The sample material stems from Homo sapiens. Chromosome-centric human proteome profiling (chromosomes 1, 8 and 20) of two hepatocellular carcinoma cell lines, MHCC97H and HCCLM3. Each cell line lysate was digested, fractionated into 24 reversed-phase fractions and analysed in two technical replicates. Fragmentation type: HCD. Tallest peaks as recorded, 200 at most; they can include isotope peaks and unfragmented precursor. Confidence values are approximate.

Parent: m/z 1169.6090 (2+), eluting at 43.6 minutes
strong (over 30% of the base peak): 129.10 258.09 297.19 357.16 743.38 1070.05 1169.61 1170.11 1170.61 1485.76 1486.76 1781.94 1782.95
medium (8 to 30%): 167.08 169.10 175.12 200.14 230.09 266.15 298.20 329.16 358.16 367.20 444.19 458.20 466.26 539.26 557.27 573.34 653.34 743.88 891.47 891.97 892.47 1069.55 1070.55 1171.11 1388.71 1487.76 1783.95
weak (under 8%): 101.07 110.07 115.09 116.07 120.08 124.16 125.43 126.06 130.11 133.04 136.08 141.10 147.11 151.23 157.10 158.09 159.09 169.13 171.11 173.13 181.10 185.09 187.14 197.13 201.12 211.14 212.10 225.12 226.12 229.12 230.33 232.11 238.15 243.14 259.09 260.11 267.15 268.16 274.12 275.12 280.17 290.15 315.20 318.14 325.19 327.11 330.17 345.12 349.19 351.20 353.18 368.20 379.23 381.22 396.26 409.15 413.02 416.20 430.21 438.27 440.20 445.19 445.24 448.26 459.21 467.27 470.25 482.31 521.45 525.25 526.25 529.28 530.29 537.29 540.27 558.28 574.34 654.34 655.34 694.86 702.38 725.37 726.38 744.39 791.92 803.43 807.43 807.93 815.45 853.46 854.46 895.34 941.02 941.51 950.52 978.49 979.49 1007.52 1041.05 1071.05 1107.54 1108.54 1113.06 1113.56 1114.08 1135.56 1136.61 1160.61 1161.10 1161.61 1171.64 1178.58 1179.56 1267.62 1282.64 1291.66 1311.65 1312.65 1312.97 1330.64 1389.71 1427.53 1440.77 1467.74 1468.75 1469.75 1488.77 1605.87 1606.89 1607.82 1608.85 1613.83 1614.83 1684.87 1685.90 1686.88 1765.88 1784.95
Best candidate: LSPC[Carbamidomethyl]VPAKPPLAEFEEGLLDR [firm, 99%]
Formula: C105H168N26O32S; Theoretical neutral mass: 2337.2039 Da; Intensity explained: 81%; Cleavages seen: 16 of 20; Species: Homo sapiens; Precursor neutral mass: 2337.203 Da; Residues the ladder does not order: P3-C4, F14-E15, G17-L19
Assignments:
y13	1485.76
y13 13C	1486.76
internal PAK	297.19
prec++ 13C	1170.11
internal PC[Carbamidomethyl]V	357.16
y16	1781.94
y16 13C	1782.95
internal PC[Carbamidomethyl]	258.09
prec++ 13C2	1170.61
prec++	1169.61
y13++	743.38
y19++ 13C	1070.05
y13 13C2	1487.76
y16 13C2	1783.95
y13++ 13C	743.88
y19++	1069.55
y1	175.12
y16++ 13C	891.97
b5	557.27
y16++	891.47
y19++ 13C2	1070.55
y5	573.34
internal PC[Carbamidomethyl]VPAK	653.34
b4	458.20
internal PAK 13C	298.20
internal SP-H2O	167.08
internal SPC[Carbamidomethyl]V	444.19
internal PA	169.10
y12	1388.71
internal PC[Carbamidomethyl]V 13C	358.16
internal PC[Carbamidomethyl]-CO	230.09
internal AK	200.14
prec++ 13C3	1171.11
y16++ 13C2	892.47
b5-H2O	539.26
a5	529.28
y13++ 13C2	744.39
y6	702.38
internal PC[Carbamidomethyl]VPA	525.25
y8	978.49
imm C(cam)	133.04
internal VPAK	396.26
imm F	120.08
y12 13C	1389.71
y14	1613.83
b2	201.12
y14++	807.43
internal EE	259.09
y14++ 13C	807.93
b3-H2O	280.17
y19++ 13C3	1071.05
y15	1684.87
prec-H2O++	1160.61
y10	1178.58
y17++	941.02
internal PA-CO	141.10
y13 13C3	1488.77
y14 13C	1614.83
internal SPC[Carbamidomethyl]	345.12
b7	725.37
internal PPLA	379.23
internal C[Carbamidomethyl]V	260.11
y17++ 13C	941.51
internal VP-CO	169.13
b4-H2O	440.20
y13-NH3 13C	1469.75
y16 13C3	1784.95
b8	853.46
internal PC[Carbamidomethyl]VPA 13C	526.25
y13-NH3	1468.75
a4	430.21
b9	950.52
y8 13C	979.49
y11	1291.66
b16	1765.88
a5 13C	530.29
y12++	694.86
y9	1107.54
y20++	1113.06
internal LD	229.12
b8 13C	854.46
internal SP-CO	157.10
internal VP	197.13
internal SP	185.09
b4 13C	459.21
y13-H2O	1467.74
y2	290.15
internal SPC[Carbamidomethyl]-H2O	327.11
y5 13C	574.34
y9 13C	1108.54
internal GL	171.11
b5-H2O 13C	540.27
internal C[Carbamidomethyl]V-CO	232.11
b7 13C	726.38
internal PL	211.14
internal VPA	268.16
y1-NH3	158.09
a2	173.13